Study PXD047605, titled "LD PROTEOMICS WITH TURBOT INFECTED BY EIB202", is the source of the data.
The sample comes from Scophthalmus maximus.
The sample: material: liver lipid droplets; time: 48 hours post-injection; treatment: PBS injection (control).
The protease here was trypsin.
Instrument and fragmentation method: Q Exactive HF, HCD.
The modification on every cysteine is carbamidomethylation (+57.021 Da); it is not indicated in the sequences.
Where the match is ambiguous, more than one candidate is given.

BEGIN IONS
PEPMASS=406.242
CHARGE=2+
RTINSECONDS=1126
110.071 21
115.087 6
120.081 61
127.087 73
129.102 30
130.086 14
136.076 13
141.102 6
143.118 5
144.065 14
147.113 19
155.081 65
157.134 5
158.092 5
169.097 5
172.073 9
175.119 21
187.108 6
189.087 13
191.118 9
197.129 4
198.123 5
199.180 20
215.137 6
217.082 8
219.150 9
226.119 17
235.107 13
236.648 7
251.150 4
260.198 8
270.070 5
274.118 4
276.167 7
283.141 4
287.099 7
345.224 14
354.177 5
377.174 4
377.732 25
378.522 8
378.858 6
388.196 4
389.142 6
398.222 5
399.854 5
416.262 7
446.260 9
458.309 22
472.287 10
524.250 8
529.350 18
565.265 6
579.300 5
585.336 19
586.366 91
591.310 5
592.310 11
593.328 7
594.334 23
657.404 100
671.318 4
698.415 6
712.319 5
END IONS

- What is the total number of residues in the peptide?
  9 amino acid residues.

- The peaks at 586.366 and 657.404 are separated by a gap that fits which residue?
  The two peaks differ by 71.038; this matches alanine (A), residue mass 71.037.

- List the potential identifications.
  GPAGALGLR - 99%

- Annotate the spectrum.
  127.087 (a2); 141.102 (int. PA-CO); 155.081 (b2); 158.092 (y1-NH3); 169.097 (int. PA); 175.119 (y1); 198.123 (a3); 226.119 (b3); 283.141 (b4); 345.224 (y3); 354.177 (b5); 377.732 (y8(2+)); 458.309 (y4); 529.350 (y5); 586.366 (y6); 657.404 (y7)

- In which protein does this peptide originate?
  Collagen alpha-1(I) chain-like (col1a1a, A0A8D3B4X7), residues 1074 to 1082; it is shared, with other genes numbering 1.